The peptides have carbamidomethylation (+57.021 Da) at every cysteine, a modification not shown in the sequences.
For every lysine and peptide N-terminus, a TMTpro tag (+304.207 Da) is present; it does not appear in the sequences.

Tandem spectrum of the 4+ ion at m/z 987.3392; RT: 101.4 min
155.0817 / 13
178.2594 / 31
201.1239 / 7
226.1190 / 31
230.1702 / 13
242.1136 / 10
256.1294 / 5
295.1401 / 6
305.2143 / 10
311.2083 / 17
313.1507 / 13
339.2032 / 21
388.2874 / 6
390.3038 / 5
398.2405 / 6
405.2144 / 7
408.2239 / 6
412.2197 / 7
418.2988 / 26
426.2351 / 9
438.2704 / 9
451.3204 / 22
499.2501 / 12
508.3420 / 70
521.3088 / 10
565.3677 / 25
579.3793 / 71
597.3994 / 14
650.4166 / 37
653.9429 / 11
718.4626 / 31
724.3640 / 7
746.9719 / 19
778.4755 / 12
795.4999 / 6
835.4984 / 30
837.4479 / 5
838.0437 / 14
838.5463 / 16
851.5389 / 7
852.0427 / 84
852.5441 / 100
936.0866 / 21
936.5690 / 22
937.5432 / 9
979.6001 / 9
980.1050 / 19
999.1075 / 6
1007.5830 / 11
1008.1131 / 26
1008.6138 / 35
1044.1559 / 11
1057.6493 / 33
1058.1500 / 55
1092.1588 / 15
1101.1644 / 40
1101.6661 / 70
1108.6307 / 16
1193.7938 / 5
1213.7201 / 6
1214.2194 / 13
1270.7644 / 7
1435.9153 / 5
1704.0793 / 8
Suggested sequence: LFPVKLEGPLPASGVSPGAIVTVTATGQAAGK
Match confidence: high
Elemental formula: C162[13C]21H304N38[15N]6O50 | Calculated mass: 3945.3125 Da | Precursor mass error: +3.9 ppm | Intensity explained: 84% | Bond coverage: 22 of 31 | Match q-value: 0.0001 | Species: Mus musculus | Neutral mass: 3945.328 Da
Ions assigned:
155.0817 / 13 [int(GP)]
178.2594 / 31 [?]
201.1239 / 7 [int(VT)]
226.1190 / 31 [int(PGA)]
230.1702 / 13 [?]
242.1136 / 10 [int(SPG)]
256.1294 / 5 [int(PAS)]
295.1401 / 6 [?]
305.2143 / 10 [cleaved tag]
311.2083 / 17 [?]
313.1507 / 13 [int(PASG)]
339.2032 / 21 [int(PGAI)]
388.2874 / 6 [?]
390.3038 / 5 [a1]
398.2405 / 6 [?]
405.2144 / 7 [?]
408.2239 / 6 [?]
412.2197 / 7 [int(PASGV)]
418.2988 / 26 [b1]
426.2351 / 9 [?]
438.2704 / 9 [int(PGAIV)]
451.3204 / 22 [y1]
499.2501 / 12 [int(PASGVS)]
508.3420 / 70 [y2]
521.3088 / 10 [?]
565.3677 / 25 [b2]
579.3793 / 71 [y3]
597.3994 / 14 [b5++]
650.4166 / 37 [y4]
653.9429 / 11 [b6++]
718.4626 / 31 [b7++]
724.3640 / 7 [?]
746.9719 / 19 [b8++]
778.4755 / 12 [y5]
795.4999 / 6 [b9++]
835.4984 / 30 [y6]
837.4479 / 5 [?]
838.0437 / 14 [?]
838.5463 / 16 [?]
851.5389 / 7 [?]
852.0427 / 84 [b10++]
852.5441 / 100 [b10++ 13C]
936.0866 / 21 [b12++]
936.5690 / 22 [?]
937.5432 / 9 [?]
979.6001 / 9 [b13++]
980.1050 / 19 [b13++ 13C]
999.1075 / 6 [b14-H2O++]
1007.5830 / 11 [y8]
1008.1131 / 26 [b14++]
1008.6138 / 35 [b14++ 13C]
1044.1559 / 11 [?]
1057.6493 / 33 [b15++]
1058.1500 / 55 [b15++ 13C]
1092.1588 / 15 [b16-H2O++]
1101.1644 / 40 [b16++]
1101.6661 / 70 [b16++ 13C]
1108.6307 / 16 [y9]
1193.7938 / 5 [b5]
1213.7201 / 6 [b19++]
1214.2194 / 13 [b19++ 13C]
1270.7644 / 7 [?]
1435.9153 / 5 [b7]
1704.0793 / 8 [?]

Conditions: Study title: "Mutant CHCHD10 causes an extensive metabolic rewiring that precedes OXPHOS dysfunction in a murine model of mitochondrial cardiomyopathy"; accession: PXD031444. In terms of species, the sample is from Mus musculus. The sample: material: heart. Proteins were proteolysed with trypsin. Instrument and fragmentation method: Orbitrap Fusion Lumos, HCD.